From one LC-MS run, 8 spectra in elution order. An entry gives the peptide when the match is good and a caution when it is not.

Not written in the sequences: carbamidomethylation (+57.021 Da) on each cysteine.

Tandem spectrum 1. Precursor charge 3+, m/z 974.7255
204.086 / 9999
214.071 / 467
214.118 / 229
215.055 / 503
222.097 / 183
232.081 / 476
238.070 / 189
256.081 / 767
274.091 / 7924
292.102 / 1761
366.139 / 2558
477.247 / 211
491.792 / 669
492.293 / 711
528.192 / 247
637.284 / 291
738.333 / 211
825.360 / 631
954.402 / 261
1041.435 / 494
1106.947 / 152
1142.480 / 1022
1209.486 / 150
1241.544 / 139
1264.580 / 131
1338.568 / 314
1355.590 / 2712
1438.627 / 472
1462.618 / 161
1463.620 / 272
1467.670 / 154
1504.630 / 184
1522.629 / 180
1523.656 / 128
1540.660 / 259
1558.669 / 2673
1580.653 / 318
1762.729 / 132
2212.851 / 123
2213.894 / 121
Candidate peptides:
1. NVTSESTCCVAK carrying about 1566 Da of N-glycan of unsettled composition, taking the precursor as the M+1 isotope peak (90%)
Neutral mass: 2921.155 Da
Peaks accounted for:
| m/z | ion |
|---|---|
| 477.247 | y4 |
| 637.284 | y5 |
| 738.333 | y6 |
| 825.360 | y7 |
| 954.402 | y8 |
| 1041.435 | y9 |
| 1142.480 | y10 |
| 1241.544 | y11 |
| 214.118 | b2 |
| 1209.486 | b11 |
| 204.086 | HexNAc |
| 366.139 | HexHexNAc |
| 528.192 | Hex2HexNAc |
| 1355.590 | Y0 |
| 1558.669 | Y1 |

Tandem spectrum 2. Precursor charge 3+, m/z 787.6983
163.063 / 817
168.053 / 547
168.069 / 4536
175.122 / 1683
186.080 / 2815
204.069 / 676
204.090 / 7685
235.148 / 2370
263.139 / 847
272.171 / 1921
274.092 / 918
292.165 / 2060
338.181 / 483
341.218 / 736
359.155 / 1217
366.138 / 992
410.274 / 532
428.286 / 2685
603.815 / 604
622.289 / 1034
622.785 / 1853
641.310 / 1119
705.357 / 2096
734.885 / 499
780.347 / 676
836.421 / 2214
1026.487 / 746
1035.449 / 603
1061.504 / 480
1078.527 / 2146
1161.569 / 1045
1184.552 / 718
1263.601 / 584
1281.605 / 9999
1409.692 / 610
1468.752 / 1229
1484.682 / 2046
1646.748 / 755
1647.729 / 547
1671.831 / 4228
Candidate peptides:
1. VYKPSAGNNSLYR carrying about 892 Da of N-glycan of unsettled composition (90%)
Neutral mass: 2360.073 Da
Peaks accounted for:
| m/z | ion |
|---|---|
| 338.181 | y2 |
| 1078.527 | y10 |
| 603.815 | y11++ |
| 263.139 | b2 |
| 1061.504 | y10-NH3 |
| 366.138 | HexHexNAc |
| 734.885 | Y0++ |
| 836.421 | Y1++ |
| 1468.752 | Y0 |
| 1671.831 | Y1 |
| 292.165 | int(YK) |

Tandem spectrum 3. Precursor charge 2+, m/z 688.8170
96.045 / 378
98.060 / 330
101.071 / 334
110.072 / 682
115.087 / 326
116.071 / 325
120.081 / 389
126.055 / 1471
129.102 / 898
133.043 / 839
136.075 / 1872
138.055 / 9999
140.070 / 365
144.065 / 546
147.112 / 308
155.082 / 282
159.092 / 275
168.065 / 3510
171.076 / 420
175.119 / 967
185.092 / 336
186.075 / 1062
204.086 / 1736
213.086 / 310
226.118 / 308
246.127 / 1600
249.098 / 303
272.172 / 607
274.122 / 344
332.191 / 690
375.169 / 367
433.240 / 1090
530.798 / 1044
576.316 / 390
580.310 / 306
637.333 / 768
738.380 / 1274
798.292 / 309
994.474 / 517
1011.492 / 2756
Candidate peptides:
1. CLTGFTGQK plus O-linked sugar of composition HexNAc1Hex1 (+365.132 Da), site not determined (90%)
Neutral mass: 1375.619 Da
Peaks accounted for:
| m/z | ion |
|---|---|
| 147.112 | y1 |
| 332.191 | y3 |
| 433.240 | y4 |
| 580.310 | y5 |
| 637.333 | y6 |
| 738.380 | y7 |
| 274.122 | b2 |
| 375.169 | b3 |
| 129.102 | y1-H2O |
| 133.043 | a1 |
| 246.127 | a2 |
| 138.055 | HexNAc fragment |
| 144.065 | HexNAc fragment |
| 168.065 | HexNAc-2H2O |
| 186.075 | HexNAc-H2O |
| 204.086 | HexNAc |
| 1011.492 | Y0 |
| 101.071 | immonium Q |
| 120.081 | immonium F |

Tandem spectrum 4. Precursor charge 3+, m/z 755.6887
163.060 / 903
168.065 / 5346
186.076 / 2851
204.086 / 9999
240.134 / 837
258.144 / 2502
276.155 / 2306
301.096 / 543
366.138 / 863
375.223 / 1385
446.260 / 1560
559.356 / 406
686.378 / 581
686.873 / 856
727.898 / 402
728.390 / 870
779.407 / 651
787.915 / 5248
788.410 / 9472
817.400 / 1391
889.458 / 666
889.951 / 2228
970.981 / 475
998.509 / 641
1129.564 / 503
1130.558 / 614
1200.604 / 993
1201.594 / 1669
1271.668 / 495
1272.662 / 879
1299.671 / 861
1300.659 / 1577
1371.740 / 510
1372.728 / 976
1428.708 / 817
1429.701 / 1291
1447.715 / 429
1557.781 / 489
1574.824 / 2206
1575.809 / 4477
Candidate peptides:
1. CRPIN(HexNAc2Hex3)ATLAVEK as its M+1 isotope (90%)
Modified residues: an N-glycan of composition HexNAc2Hex3 on N5; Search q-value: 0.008; Neutral mass: 2264.044 Da (M+1 peak)
Peaks accounted for:
| m/z | ion |
|---|---|
| 276.155 | y2 |
| 375.223 | y3 |
| 446.260 | y4 |
| 559.356 | y5 |
| 258.144 | y2-H2O |
| 168.065 | HexNAc-2H2O |
| 186.076 | HexNAc-H2O |
| 204.086 | HexNAc |
| 366.138 | HexHexNAc |
| 686.378 | Y0++ |
| 787.915 | Y1++ |
| 889.458 | Y2++ |
| 1371.740 | Y0 |
| 1574.824 | Y1 |
| 686.873 | Y0++ iso1 |
| 788.410 | Y1++ iso1 |

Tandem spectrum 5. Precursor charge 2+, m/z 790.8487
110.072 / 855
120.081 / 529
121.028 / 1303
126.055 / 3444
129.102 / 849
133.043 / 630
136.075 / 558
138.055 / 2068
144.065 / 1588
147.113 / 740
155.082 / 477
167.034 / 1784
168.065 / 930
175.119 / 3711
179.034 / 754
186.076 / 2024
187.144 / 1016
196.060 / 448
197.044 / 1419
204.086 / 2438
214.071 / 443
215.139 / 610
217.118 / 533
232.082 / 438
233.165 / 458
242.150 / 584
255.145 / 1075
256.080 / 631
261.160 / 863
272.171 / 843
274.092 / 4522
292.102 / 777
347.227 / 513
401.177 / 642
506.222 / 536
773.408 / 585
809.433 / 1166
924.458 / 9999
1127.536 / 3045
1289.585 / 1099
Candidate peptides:
1. DFT(O-HexNAc1Hex1NeuAc1)AAFPR (90%)
Modified residues: O-linked sugar of composition HexNAc1Hex1NeuAc1 on T3; Precursor mass error: +3.2 ppm; Neutral mass: 1579.683 Da
Peaks accounted for:
| m/z | ion |
|---|---|
| 175.119 | y1 |
| 272.171 | y2 |
| 809.433 | y7 |
| 506.222 | b5 |
| 255.145 | y2-NH3 |
| 138.055 | HexNAc fragment |
| 144.065 | HexNAc fragment |
| 168.065 | HexNAc-2H2O |
| 186.076 | HexNAc-H2O |
| 204.086 | HexNAc |
| 274.092 | NeuAc-H2O |
| 292.102 | NeuAc |
| 924.458 | Y0 |
| 1127.536 | Y1 |
| 120.081 | immonium F |

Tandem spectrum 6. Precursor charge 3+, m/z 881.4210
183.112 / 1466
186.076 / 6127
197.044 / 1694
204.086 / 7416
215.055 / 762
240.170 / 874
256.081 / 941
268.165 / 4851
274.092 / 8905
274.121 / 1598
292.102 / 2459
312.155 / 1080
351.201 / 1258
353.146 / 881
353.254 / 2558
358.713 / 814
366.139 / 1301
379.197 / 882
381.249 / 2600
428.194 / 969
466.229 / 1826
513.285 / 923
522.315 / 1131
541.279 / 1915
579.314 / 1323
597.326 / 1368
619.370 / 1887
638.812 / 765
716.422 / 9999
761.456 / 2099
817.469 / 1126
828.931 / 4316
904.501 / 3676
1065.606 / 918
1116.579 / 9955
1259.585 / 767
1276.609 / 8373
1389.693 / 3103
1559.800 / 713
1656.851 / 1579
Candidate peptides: unknown
Neutral mass: 2641.241 Da

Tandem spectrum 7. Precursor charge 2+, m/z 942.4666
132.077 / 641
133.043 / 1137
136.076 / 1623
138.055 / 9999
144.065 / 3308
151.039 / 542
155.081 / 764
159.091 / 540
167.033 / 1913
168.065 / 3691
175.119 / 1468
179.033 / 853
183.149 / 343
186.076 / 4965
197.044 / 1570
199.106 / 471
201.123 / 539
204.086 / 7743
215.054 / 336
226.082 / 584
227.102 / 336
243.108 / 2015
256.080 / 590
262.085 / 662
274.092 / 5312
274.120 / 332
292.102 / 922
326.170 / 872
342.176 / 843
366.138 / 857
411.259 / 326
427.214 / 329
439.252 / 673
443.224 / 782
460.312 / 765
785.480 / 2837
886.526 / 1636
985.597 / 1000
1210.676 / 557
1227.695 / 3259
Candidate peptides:
1. NQVTPLDILSK + O-linked sugar of composition HexNAc1Hex1NeuAc1 (+656.228 Da) (site open) (90%)
Neutral mass: 1882.919 Da
Peaks accounted for:
| m/z | ion |
|---|---|
| 460.312 | y4 |
| 785.480 | y7 |
| 886.526 | y8 |
| 985.597 | y9 |
| 243.108 | b2 |
| 342.176 | b3 |
| 443.224 | b4 |
| 226.082 | b2-NH3 |
| 138.055 | HexNAc fragment |
| 144.065 | HexNAc fragment |
| 168.065 | HexNAc-2H2O |
| 186.076 | HexNAc-H2O |
| 204.086 | HexNAc |
| 274.092 | NeuAc-H2O |
| 292.102 | NeuAc |
| 366.138 | HexHexNAc |
| 1227.695 | Y0 |
| 199.106 | int(TP) |
| 201.123 | int(VT) |
| 326.170 | int(PLD) |
| 411.259 | int(VTPL) |
| 439.252 | int(PLDI) |

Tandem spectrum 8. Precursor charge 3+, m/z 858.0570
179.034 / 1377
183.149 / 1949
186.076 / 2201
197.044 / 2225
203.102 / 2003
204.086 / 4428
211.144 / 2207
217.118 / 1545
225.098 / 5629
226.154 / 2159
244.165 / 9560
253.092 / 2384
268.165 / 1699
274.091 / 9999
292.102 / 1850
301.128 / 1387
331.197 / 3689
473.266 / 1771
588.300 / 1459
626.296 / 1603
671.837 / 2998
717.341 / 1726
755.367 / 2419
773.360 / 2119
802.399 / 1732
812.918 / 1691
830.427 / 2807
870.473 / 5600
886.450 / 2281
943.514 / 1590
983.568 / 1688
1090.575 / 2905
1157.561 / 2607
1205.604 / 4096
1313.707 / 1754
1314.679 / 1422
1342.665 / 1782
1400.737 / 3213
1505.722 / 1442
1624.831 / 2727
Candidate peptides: unidentified
Neutral mass: 2571.149 Da

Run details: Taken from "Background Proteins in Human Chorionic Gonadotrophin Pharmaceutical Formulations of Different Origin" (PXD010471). This sample is of Homo sapiens origin. Cleaved with trypsin. Precursors were fragmented using HCD; instrument: Q Exactive.